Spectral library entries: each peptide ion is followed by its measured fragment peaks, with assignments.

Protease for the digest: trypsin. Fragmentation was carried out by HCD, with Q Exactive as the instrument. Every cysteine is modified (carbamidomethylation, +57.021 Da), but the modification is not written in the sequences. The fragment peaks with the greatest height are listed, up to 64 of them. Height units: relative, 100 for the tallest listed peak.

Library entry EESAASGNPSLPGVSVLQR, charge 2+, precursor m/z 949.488
136.076 5
164.071 4
175.119 12 y1
201.087 4
261.156 4
272.125 6
303.178 4 y2
330.141 4 int ASGN
336.119 4
346.184 5
381.139 4
399.152 8 b4-H2O
416.262 5 y3
417.162 3 b4
454.229 4
470.189 9 b5-H2O
488.202 8 b5
557.214 5
581.764 4
602.363 14 y5
614.245 4 b7-H2O
635.389 5
676.304 5
711.261 5
720.296 4
728.282 6 b8-H2O
729.270 7 b8-NH3
746.292 9 b8
758.457 4 y7
760.414 4
808.420 6
849.936 4
855.505 100 y8
878.447 6
880.391 9
895.431 6
895.918 7
896.423 26
928.467 4
932.455 4
940.460 5
957.481 9
968.594 7 y9
1008.430 4
1009.468 4
1022.010 5
1025.450 6 b11-H2O
1042.842 8
1043.180 8
1043.461 6 b11
1050.516 8
1055.626 6 y10
1094.030 5
1149.562 4
1152.675 71 y11
1162.524 39
1201.590 6
1237.092 4
1266.728 8 y12
1291.559 6
1323.741 15 y13
1405.611 6
1410.773 15 y14
1481.805 5 y15
Conf.: firm, 99%